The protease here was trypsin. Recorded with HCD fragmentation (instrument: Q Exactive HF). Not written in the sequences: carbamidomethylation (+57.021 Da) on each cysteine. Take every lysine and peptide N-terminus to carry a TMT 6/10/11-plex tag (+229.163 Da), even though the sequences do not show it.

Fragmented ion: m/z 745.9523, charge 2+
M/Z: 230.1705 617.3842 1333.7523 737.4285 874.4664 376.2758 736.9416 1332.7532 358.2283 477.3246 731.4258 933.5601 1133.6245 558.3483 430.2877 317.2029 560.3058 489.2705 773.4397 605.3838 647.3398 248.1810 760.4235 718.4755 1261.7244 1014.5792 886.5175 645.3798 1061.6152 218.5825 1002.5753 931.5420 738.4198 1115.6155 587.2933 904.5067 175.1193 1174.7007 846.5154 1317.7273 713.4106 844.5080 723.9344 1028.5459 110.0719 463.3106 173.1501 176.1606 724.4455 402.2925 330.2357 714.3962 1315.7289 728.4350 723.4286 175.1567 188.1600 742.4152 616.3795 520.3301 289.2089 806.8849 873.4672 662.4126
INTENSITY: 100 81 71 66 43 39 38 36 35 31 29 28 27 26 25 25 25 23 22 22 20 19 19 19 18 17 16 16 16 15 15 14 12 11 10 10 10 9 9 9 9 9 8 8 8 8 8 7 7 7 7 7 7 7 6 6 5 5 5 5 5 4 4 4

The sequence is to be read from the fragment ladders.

Neutral mass 1489.890 Da (precursor m/z 745.9523, 2+).

y series, read from the C-terminus, beginning at water plus a proton (19.018):
y1 376.2758: +357.2580 = K(+229.16)
y2 477.3246: +101.0488 = T
y3 605.3838: +128.0592 = Q
y4 718.4755: +113.0917 = L/I
y5 846.5154: +128.0399 = Q
y6 933.5601: +87.0447 = S
y7 1061.6152: +128.0551 = Q
y8 1174.7007: +113.0855 = L/I
Gap between the last y ion and the whole peptide (MH+): 316.20 = S with the terminal +229.16

b series, read from the N-terminus, starting from a proton (1.007):
b1 317.2029: +316.1956 = S with the terminal +229.16
b2 430.2877: +113.0848 = L/I
b3 558.3483: +128.0606 = Q
b4 645.3798: +87.0315 = S
b5 773.4397: +128.0599 = Q
b6 886.5175: +113.0778 = L/I
b7 1014.5792: +128.0617 = Q
b8 1115.6155: +101.0363 = T
Subtract the last b ion from the whole peptide (MH+, less water): 357.27 = K(+229.16)

The peptide that matches is SLQSQLQTK, with a calculated mass of 1489.887 Da. The masses do not tell L from I, so that choice is not read from the ladders.

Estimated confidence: 99%
Identified fragments: {"230.1705": "intact tag", "289.2089": "a1", "317.2029": "b1", "376.2758": "y1", "402.2925": "a2", "430.2877": "b2", "477.3246": "y2", "558.3483": "b3", "605.3838": "y3", "617.3842": "a4", "645.3798": "b4", "718.4755": "y4", "736.9416": "prec-18^2+", "737.4285": "prec-17^2+", "773.4397": "b5", "846.5154": "y5", "886.5175": "b6", "933.5601": "y6", "1014.5792": "b7", "1061.6152": "y7", "1115.6155": "b8", "1174.7007": "y8"}